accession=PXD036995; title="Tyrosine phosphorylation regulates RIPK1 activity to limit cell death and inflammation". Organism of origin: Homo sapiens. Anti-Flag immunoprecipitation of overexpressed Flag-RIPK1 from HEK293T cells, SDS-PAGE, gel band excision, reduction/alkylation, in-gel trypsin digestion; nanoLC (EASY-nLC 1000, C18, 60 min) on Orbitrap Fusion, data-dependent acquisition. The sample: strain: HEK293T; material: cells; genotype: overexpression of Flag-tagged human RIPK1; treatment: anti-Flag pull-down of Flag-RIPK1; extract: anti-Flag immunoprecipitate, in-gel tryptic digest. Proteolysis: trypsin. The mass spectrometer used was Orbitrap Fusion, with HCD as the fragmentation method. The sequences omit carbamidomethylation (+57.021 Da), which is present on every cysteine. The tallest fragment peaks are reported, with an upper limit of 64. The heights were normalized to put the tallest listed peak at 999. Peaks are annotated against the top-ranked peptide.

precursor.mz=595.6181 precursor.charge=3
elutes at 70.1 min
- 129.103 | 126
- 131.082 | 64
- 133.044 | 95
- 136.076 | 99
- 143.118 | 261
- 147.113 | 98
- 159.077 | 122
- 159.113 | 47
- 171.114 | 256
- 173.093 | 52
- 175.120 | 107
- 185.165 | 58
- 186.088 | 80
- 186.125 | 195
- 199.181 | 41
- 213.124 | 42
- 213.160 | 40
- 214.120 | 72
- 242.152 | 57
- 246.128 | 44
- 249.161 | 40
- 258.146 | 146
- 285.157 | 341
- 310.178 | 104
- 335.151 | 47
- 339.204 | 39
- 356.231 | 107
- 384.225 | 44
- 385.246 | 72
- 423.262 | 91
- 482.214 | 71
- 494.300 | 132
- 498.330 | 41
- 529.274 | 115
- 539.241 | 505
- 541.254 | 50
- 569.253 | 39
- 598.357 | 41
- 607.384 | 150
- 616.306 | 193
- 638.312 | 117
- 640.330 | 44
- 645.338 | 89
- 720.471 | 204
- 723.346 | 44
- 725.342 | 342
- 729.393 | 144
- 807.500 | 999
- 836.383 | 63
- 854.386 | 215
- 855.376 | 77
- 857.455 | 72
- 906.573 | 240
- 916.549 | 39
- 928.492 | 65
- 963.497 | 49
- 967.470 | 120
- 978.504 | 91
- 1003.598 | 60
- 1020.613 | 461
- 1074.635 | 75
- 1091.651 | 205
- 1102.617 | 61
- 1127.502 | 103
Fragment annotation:
m/z 175.120: y1 +R
m/z 335.151: y2 +C
m/z 539.241: y4 +GF
m/z 638.312: y5 +V
m/z 725.342: y6 +S
m/z 854.386: y7 +E
m/z 967.470: y8 +L
m/z 1127.502: y9 +C
m/z 159.077: b2 +SA
m/z 258.146: b3 +V
m/z 836.383: y7-H2O
m/z 339.204: b4-H2O
m/z 640.330: b7-H2O
m/z 131.082: a2
m/z 133.044: imm. C(cam)
Top hit: SAVVDSVCLESVGFCR (prob. 99%)
Modified residues: only the fixed ones | Elemental formula: C74H121N21O26S2 | Theoretical neutral mass: 1783.8233 Da | Precursor error: +5.1 ppm | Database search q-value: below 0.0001 | From protein: Guanine nucleotide-binding protein subunit beta-like protein 1 (GNB1L, Q9BYB4) | Organism: Homo sapiens | Neutral mass: 1783.832 Da
Probably co-isolated: VANVSLLALYK/2 at m/z 595.86, with y1 147.113, b2 171.114, b3 285.157, y2 310.178, b4 384.225, y3 423.262, y4 494.300, y5 607.384, y6 720.471, y7 807.500, y8 906.573, y9 1020.613, y10 1091.651